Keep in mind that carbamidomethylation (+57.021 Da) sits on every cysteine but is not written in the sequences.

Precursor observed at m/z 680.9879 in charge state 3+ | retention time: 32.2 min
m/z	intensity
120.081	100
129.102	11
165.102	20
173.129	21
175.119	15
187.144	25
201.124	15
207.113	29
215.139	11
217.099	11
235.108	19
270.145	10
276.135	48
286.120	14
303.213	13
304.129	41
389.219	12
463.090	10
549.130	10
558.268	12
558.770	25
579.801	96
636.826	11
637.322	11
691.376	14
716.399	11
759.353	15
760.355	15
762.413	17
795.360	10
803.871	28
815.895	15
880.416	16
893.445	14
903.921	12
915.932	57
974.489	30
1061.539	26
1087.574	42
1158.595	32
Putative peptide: FSSLSSCNPPAMATSAEKR
Match confidence: confident
Runners-up: -
Modifications: only the fixed ones; Share of listed intensity explained: 57%; Source protein: Transcriptional activator GLI3 (GLI3, P10071); Protein positions: 1024-1042; Taxon: Homo sapiens; Observed mass: 2039.942 Da; Order not fixed by the main ion series: F1-S2, S3-L4, S6-C7, P10-A11, T14-E17
Marked peaks: y(1) = 175.12 | y(2) = 303.21 | y(6) = 691.38 | y(7) = 762.41 | y(8) = 893.45 | y(10) = 1061.54 | y(11) = 1158.60 | y(11)^2 = 579.80 | y(12)^2 = 636.83 | y(14)^2 = 760.36 | y(15)^2 = 803.87 | y(17)^2 = 903.92 | b(2) = 235.11 | y(15)-NH3^2 = 795.36 | b(2)-H2O = 217.10 | b(3)-H2O = 304.13 | a(2) = 207.11 | internal-SL-CO = 173.13 | internal-SL = 201.12 | F immonium = 120.08

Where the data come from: The material is from Homo sapiens. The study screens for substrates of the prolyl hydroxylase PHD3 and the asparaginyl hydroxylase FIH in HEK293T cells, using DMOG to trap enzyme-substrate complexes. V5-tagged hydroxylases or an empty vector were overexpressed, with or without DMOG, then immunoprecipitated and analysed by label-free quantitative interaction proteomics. Sample conditions: strain: HEK293T; medium: DMEM with 10% fetal calf serum and 2 mM glutamine; method: Q Exactive, HCD, label-free. Proteolysis: trypsin. Fragmentation mode: HCD.